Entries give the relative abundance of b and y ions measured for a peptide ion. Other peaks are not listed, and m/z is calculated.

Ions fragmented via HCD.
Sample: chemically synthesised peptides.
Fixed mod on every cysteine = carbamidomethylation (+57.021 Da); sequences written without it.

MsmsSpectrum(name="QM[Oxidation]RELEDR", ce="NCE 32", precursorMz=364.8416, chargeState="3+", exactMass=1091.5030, peak_list=[(175.119, 999, "y1"), (290.146, 699, "y2"), (409.212, 176, "y6^2"), (419.188, 685, "y3"), (532.273, 136, "y4"), (661.315, 52, "y5")])

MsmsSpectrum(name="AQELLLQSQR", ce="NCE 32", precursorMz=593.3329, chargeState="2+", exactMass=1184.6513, peak_list=[(175.119, 118, "y1"), (200.103, 987, "b2"), (303.178, 66, "y2"), (316.180, 9, "y5^2"), (329.146, 628, "b3"), (372.722, 7, "y6^2"), (390.210, 339, "y3"), (429.264, 3, "y7^2"), (442.230, 212, "b4"), (493.785, 2, "y8^2"), (518.268, 562, "y4"), (555.314, 76, "b5"), (557.814, 5, "y9^2"), (631.352, 999, "y5"), (668.398, 16, "b6"), (744.436, 826, "y6"), (796.456, 5, "b7"), (857.520, 530, "y7"), (986.563, 917, "y8")])

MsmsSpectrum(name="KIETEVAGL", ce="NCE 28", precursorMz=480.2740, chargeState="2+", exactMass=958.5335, peak_list=[(132.102, 540, "y1"), (189.123, 999, "y2"), (242.186, 19, "b2"), (260.160, 212, "y3"), (350.697, 47, "b6^2"), (359.229, 42, "y4"), (371.229, 70, "b3"), (386.216, 74, "b7^2"), (414.727, 28, "b8^2"), (472.277, 32, "b4"), (589.319, 17, "y6"), (601.319, 201, "b5"), (700.388, 506, "b6"), (771.425, 615, "b7"), (828.446, 488, "b8")])

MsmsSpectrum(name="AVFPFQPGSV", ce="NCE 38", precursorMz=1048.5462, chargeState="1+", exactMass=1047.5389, peak_list=[(118.086, 80, "y1"), (171.113, 419, "b2"), (205.118, 236, "y2"), (318.181, 203, "b3"), (359.193, 999, "y4"), (415.234, 191, "b4"), (487.251, 41, "y5"), (562.302, 19, "b5"), (690.361, 17, "b6"), (731.372, 17, "y7"), (878.441, 14, "y8")])

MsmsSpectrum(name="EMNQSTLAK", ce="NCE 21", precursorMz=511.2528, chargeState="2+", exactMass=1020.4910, peak_list=[(147.113, 342, "y1"), (218.150, 448, "y2"), (261.090, 191, "b2"), (324.190, 19, "y6^2"), (331.234, 210, "y3"), (375.133, 43, "b3"), (381.211, 452, "y7^2"), (432.282, 282, "y4"), (446.731, 99, "y8^2"), (519.314, 999, "y5"), (590.224, 9, "b5"), (647.372, 287, "y6"), (761.415, 666, "y7"), (804.356, 12, "b7"), (875.393, 35, "b8"), (892.456, 18, "y8")])

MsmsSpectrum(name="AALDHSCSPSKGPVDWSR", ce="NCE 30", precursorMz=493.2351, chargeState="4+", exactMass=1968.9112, peak_list=[(143.081, 389, "b2"), (175.119, 144, "y1"), (256.166, 19, "b3"), (262.151, 80, "y2"), (376.865, 32, "y10^3"), (380.193, 155, "y6^2"), (408.704, 65, "y7^2"), (448.230, 371, "y3"), (469.894, 245, "b14^3"), (472.751, 145, "y8^2"), (516.267, 78, "y9^2"), (533.916, 508, "y14^3"), (563.257, 294, "y4"), (564.793, 345, "y10^2"), (572.258, 442, "y15^3"), (608.309, 199, "y11^2"), (609.953, 999, "y16^3"), (633.632, 654, "y17^3"), (662.326, 124, "y5"), (688.325, 156, "y12^2"), (704.338, 32, "b14^2"), (731.841, 410, "y13^2"), (759.378, 353, "y6"), (800.370, 195, "y14^2"), (816.400, 637, "y7"), (857.884, 138, "y15^2"), (944.495, 59, "y8"), (1031.527, 29, "y9"), (1128.580, 33, "y10")])

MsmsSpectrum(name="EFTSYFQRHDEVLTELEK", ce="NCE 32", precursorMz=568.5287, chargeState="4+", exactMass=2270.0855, peak_list=[(147.113, 410, "y1"), (276.155, 233, "y2"), (277.118, 74, "b2"), (310.169, 40, "y5^2"), (389.239, 460, "y3"), (602.972, 235, "y14^3"), (619.330, 999, "y5"), (628.292, 51, "b15^3"), (631.983, 575, "y15^3"), (665.665, 764, "y16^3"), (684.859, 74, "y11^2"), (720.813, 53, "b11^2"), (732.414, 491, "y6"), (748.889, 149, "y12^2"), (822.423, 456, "y13^2"), (903.955, 352, "y14^2"), (947.471, 62, "y15^2")])

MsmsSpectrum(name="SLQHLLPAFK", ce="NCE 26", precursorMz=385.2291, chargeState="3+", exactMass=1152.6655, peak_list=[(147.113, 153, "y1"), (183.113, 3, "y3^2"), (201.123, 114, "b2"), (231.639, 218, "y4^2"), (233.624, 5, "b4^2"), (288.181, 4, "y5^2"), (290.166, 25, "b5^2"), (294.181, 308, "y2"), (329.182, 14, "b3"), (346.708, 5, "b6^2"), (365.218, 133, "y3"), (413.253, 163, "y7^2"), (462.271, 999, "y4"), (466.241, 203, "b4"), (477.282, 49, "y8^2"), (533.824, 67, "y9^2"), (575.355, 144, "y5"), (579.325, 310, "b5"), (688.439, 165, "y6"), (692.409, 55, "b6"), (825.498, 54, "y7"), (860.499, 5, "b8")])

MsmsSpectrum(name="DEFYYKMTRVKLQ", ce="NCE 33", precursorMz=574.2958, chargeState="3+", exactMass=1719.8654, peak_list=[(147.076, 999, "y1"), (245.077, 949, "b2"), (260.160, 268, "y2"), (372.740, 33, "y6^2"), (388.255, 85, "y3"), (392.145, 238, "b3"), (438.260, 85, "y7^2"), (502.308, 363, "y8^2"), (555.209, 27, "b4"), (583.839, 759, "y9^2"), (617.782, 15, "b9^2"), (643.425, 27, "y5"), (665.371, 668, "y10^2"), (667.316, 14, "b10^2"), (731.363, 99, "b11^2"), (738.905, 616, "y11^2"), (744.473, 138, "y6"), (787.905, 47, "b12^2"), (803.427, 19, "y12^2"), (875.513, 263, "y7"), (1003.608, 127, "y8"), (1166.671, 48, "y9")])

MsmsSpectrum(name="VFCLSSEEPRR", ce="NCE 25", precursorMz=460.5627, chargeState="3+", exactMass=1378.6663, peak_list=[(175.119, 28, "y1"), (214.640, 17, "y3^2"), (247.144, 78, "b2"), (279.161, 7, "y4^2"), (387.199, 22, "y6^2"), (407.175, 34, "b3"), (428.273, 27, "y3"), (430.715, 131, "y7^2"), (487.257, 279, "y8^2"), (557.315, 9, "y4"), (567.272, 999, "y9^2"), (607.291, 7, "b5"), (640.806, 450, "y10^2")])